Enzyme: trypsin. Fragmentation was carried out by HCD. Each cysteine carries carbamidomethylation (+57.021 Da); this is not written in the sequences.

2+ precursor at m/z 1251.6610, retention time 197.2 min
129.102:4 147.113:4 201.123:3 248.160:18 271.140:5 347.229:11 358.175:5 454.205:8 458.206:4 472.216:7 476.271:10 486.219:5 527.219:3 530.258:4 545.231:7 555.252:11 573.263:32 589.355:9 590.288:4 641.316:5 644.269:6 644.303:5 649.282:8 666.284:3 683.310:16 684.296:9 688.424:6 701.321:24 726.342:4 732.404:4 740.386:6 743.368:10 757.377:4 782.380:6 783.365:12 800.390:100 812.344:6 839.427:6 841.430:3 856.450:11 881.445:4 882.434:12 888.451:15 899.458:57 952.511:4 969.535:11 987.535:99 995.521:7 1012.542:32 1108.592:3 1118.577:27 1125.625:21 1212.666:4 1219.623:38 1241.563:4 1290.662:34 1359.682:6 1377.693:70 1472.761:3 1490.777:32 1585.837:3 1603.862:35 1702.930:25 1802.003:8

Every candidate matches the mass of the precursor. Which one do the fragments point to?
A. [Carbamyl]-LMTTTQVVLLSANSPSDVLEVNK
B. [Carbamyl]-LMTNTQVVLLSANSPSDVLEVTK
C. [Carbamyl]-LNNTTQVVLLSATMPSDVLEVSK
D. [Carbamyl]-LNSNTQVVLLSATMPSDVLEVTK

Choose D, [Carbamyl]-LNSNTQVVLLSATMPSDVLEVTK.

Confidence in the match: secure, 99%
Peaks accounted for: a1+ at 129.10 | y1+ at 147.11 | LS internal at 201.12 | y2+ at 248.16 | b2+ at 271.14 | y3+ at 347.23 | b3+ at 358.18 | b4-H2O+ at 454.21 | b4+ at 472.22 | y4+ at 476.27 | b5-H2O+ at 555.25 | b5+ at 573.26 | y5+ at 589.36 | PSDVLE internal at 641.32 | b6-H2O+ at 683.31 | b6-NH3+ at 684.30 | y6+ at 688.42 | b6+ at 701.32 | b7-H2O+ at 782.38 | b7-NH3+ at 783.37 | b7+ at 800.39 | b8-H2O+ at 881.45 | b8-NH3+ at 882.43 | b8+ at 899.46 | y9+ at 987.54 | b9-NH3+ at 995.52 | b9+ at 1012.54 | b10-NH3+ at 1108.59 | y10+ at 1118.58 | b10+ at 1125.63 | b11+ at 1212.67 | y11+ at 1219.62 | y12+ at 1290.66 | y13-H2O+ at 1359.68 | y13+ at 1377.69 | y14-H2O+ at 1472.76 | y14+ at 1490.78 | y15-H2O+ at 1585.84 | y15+ at 1603.86 | y16+ at 1702.93 | y17+ at 1802.00